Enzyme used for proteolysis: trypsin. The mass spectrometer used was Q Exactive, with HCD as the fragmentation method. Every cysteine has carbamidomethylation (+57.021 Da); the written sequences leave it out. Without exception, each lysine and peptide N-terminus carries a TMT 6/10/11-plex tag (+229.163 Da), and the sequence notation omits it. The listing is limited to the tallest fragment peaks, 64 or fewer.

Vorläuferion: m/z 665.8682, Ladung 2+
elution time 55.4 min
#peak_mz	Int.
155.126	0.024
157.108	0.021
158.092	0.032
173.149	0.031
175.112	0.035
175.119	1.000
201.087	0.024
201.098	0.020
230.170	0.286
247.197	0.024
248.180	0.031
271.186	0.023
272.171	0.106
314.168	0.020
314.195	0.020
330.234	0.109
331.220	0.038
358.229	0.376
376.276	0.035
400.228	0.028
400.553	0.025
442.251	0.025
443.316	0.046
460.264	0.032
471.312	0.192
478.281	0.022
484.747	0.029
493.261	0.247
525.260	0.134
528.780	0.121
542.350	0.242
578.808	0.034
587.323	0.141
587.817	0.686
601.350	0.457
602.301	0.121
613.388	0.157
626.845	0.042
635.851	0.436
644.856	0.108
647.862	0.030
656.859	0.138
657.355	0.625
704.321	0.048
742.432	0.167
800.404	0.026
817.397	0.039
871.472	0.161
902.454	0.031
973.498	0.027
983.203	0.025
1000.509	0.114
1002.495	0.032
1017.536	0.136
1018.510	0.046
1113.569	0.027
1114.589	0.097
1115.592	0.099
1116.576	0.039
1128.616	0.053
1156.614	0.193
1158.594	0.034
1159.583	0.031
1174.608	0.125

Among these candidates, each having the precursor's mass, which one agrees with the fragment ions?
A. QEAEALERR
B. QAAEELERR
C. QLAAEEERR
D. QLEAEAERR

Chosen: C (QLAAEEERR).

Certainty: very strong
Peak identities: 157.11 y1-H2O, 158.09 y1-NH3, 175.12 y1, 201.09 int(AE), 230.17 intact tag, 314.20 y2-NH3, 330.23 a1, 331.22 y2, 358.23 b1, 442.25 y3-H2O, 443.32 a2, 460.26 y3, 471.31 b2, 542.35 b3, 578.81 b8++, 613.39 b4, 656.86 prec-H2O++, 657.36 prec-NH3++, 742.43 b5, 871.47 b6, 973.50 y8, 1000.51 b7, 1128.62 a8, 1156.61 b8